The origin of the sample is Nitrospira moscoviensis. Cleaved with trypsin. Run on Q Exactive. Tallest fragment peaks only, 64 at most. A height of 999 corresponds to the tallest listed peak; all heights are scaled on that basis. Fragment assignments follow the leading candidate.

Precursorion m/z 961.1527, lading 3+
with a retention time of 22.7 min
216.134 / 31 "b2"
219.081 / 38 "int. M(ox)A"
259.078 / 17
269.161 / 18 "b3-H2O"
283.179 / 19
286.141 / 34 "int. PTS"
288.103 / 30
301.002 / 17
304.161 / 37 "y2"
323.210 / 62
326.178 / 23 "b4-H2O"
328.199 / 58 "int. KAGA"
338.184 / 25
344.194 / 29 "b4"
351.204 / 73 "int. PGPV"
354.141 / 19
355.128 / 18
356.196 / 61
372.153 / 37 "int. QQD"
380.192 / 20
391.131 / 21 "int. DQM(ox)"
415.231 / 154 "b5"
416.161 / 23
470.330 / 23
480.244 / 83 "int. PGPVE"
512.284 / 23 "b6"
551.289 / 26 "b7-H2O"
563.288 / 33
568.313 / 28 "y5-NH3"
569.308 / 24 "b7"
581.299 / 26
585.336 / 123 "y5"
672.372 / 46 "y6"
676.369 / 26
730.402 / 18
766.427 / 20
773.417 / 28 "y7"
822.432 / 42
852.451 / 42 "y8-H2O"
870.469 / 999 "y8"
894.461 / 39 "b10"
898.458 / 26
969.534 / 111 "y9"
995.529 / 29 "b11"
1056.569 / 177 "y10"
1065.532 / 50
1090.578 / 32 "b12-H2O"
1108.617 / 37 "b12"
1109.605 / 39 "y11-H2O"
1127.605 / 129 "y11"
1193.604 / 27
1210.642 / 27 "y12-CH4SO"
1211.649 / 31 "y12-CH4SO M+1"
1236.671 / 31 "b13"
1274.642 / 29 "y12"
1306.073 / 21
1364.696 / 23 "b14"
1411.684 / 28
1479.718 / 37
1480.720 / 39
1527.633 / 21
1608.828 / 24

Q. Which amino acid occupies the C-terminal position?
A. Arginine (R).

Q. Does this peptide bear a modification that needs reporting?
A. Yes, modified as follows: oxidation on M17.

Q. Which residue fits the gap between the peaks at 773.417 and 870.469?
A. The spacing comes out at 97.052. That corresponds to proline (P), residue mass 97.053.

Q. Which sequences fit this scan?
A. SKAGAPGPVETIQQDQM(ox)ASVPTSPAIER - 0.99

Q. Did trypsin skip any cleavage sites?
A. Count: 1. Location: after K2.

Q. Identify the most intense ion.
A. m/z 870.469 is assigned as y8, that is, the last 8 residues (PTSPAIER), charge 1+.

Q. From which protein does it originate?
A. Peptidoglycan-associated lipoprotein (pal, A0A0K2GHI1), residues 43 to 70.

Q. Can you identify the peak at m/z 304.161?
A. The peak at m/z 304.161 is the ion y2, which here means the last 2 residues (ER), charge 1+.